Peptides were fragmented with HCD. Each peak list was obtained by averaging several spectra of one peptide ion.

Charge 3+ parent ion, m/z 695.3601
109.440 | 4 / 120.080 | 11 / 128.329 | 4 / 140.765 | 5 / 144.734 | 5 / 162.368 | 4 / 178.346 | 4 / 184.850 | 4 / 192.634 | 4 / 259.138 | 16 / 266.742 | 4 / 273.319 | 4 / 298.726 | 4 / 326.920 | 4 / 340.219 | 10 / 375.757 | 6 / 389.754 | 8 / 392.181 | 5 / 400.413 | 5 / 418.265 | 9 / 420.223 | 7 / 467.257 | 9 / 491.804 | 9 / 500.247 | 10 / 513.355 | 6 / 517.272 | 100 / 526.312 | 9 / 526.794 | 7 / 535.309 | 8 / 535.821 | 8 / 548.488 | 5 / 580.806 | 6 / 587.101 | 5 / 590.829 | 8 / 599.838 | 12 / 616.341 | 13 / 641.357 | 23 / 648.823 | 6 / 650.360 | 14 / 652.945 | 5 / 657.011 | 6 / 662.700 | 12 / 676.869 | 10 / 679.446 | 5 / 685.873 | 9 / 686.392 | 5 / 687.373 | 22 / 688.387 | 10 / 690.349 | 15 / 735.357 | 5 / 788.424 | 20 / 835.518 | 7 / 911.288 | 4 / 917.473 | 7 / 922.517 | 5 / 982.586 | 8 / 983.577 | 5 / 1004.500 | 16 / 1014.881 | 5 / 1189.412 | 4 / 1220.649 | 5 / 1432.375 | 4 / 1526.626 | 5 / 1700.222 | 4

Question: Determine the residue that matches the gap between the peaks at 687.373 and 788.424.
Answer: A residue mass of 101.048, that of threonine (T), matches the observed gap of 101.051.

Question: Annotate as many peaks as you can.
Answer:
ion	m/z
y4	420.223
y5	517.272
y5++	259.138
y6	616.341
y7	687.373
y8	788.424
y9	917.473
y10	1004.500
b3	513.355
b7++	467.257
b10++	648.823
y5-NH3	500.247
b5-H3PO4	679.446
b5-H3PO4++	340.219
b6-H3PO4++	389.754
b7-H3PO4	835.518
b7-H3PO4++	418.265
b8-H3PO4	982.586
b8-H3PO4++	491.804
b9-H3PO4++	535.309
b10-H3PO4++	599.838
b11-H3PO4++	650.360
b11-H2O++	690.349
b12-H3PO4++	685.873
p-H3PO4+++	662.700
immonium F	120.080
y7 isotope	688.387
b8-H3PO4 isotope	983.577

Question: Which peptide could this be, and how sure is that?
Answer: [+144.1021]-VRLPS[+79.9663]VGFSETAVPGSTR (0.99)